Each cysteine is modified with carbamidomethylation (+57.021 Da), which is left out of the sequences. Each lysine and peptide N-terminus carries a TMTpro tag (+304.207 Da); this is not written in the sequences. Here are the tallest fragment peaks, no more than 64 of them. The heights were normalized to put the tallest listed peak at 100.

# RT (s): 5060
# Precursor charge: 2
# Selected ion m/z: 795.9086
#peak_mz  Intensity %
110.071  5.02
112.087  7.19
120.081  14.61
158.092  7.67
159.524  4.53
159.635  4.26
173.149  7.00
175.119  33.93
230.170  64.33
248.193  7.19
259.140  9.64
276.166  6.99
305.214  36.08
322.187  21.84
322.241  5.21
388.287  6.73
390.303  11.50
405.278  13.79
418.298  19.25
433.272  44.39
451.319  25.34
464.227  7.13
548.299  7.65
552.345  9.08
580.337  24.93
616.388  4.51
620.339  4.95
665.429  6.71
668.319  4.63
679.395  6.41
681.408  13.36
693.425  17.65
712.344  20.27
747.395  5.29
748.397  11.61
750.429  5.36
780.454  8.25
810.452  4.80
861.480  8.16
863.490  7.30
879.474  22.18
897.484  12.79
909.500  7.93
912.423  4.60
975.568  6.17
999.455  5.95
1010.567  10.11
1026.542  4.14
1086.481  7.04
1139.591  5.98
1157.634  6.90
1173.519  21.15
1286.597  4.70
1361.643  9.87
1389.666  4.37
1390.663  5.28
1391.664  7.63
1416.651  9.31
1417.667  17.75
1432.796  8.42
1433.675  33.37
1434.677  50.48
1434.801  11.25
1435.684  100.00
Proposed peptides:
1) LSSSAEFTGMTR [99%]
Modified residues: only the fixed ones
Calculated monoisotopic mass: 1589.8044 Da
Explained intensity: 28%
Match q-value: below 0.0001
Species: Homo sapiens
Precursor neutral mass: 1589.803 Da
Peak identities:
  112.087 immonium R-NH3
  120.081 immonium F
  158.092 y(1)-NH3
  175.119 y(1)
  259.140 y(2)-NH3
  276.166 y(2)
  305.214 cleaved tag
  390.303 a(1)
  418.298 b(1)
  464.227 y(4)
  679.395 b(4)
  712.344 y(6)
  750.429 b(5)
  879.474 b(6)
  912.423 y(8)
  999.455 y(9)
  1026.542 b(7)
  1086.481 y(10)
  1173.519 y(11)
Looks chimeric with: QFLSETEK, charge 2, m/z 795.45; its peaks: y(1) 451.319, b(2) 580.337, y(3) 681.408, b(3) 693.425, b(4) 780.454, y(4) 810.452, y(5) 897.484, b(5) 909.500, y(6) 1010.567, b(7) 1139.591, y(7) 1157.634

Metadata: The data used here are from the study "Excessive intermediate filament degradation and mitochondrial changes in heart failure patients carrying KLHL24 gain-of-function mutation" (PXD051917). This sample is of Homo sapiens origin. The study asks how a gain-of-function mutation in the ubiquitin ligase adaptor KLHL24 causes heart failure. It compares patient-derived induced pluripotent stem cell cardiomyocytes carrying the mutation with gene-repaired isogenic controls by TMT proteomics, and patient left ventricle tissue with control tissue by label-free proteomics. Proteolysis was carried out with trypsin. Which instrument and fragmentation? Orbitrap Exploris 480 and HCD.